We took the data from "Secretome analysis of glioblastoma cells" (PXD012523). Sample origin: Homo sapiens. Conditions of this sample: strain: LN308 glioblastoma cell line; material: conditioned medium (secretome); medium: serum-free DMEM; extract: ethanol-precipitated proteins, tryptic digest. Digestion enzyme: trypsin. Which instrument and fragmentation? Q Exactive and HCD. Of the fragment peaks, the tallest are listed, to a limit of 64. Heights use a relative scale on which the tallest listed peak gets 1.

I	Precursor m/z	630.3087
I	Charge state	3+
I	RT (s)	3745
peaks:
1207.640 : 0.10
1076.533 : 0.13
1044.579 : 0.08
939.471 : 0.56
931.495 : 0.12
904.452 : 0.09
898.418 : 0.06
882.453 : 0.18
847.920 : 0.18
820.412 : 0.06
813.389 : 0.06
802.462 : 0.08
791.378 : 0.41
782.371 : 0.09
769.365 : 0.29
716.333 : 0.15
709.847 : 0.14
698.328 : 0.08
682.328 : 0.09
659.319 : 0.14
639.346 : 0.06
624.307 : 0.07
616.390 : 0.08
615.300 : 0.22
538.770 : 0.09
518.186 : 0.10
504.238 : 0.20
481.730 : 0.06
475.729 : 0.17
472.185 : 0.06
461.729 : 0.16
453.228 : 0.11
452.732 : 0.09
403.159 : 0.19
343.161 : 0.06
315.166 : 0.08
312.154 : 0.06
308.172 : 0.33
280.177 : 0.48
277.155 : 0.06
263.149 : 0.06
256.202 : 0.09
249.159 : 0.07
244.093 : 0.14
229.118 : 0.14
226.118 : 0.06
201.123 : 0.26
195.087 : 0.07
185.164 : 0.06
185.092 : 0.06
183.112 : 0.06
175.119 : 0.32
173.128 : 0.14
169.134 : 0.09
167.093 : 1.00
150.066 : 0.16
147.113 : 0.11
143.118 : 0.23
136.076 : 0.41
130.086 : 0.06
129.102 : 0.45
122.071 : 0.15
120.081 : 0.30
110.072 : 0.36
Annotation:
m/z 175.119: y1
m/z 682.328: y5
m/z 769.365: y6
m/z 882.453: y7
m/z 939.471: y8
m/z 1076.533: y9
m/z 538.770: y9^2+
m/z 709.847: y13^2+
m/z 791.378: y14^2+
m/z 847.920: y15^2+
m/z 308.172: b2
m/z 659.319: b5
m/z 716.333: b6
m/z 813.389: b7
m/z 475.729: b8^2+
m/z 504.238: b9^2+
m/z 461.729: y8-17^2+
m/z 782.371: y14-18^2+
m/z 453.228: b3-18
m/z 698.328: b6-18
m/z 167.093: a1
m/z 280.177: a2
m/z 624.307: precursor-18^3+
m/z 173.128: internal-LS-28
m/z 183.112: internal-LS-18
m/z 195.087: internal-HG
m/z 201.123: internal-LS
m/z 249.159: internal-LY-28
m/z 277.155: internal-LY
m/z 343.161: internal-TSGP
m/z 110.072: imm. H
m/z 120.081: imm. F
m/z 136.076: imm. Y
Best hit: H[+57.0215]LYTSGPHGLSSC[+57.0215]FLR
Probability: 0.60
Alternatives: [+57.0215]-HLYTSGPHGLSSC[+57.0215]FLR - 0.25
Same sequence; the site is what is uncertain.
Species: Homo sapiens
Observed mass: 1887.904 Da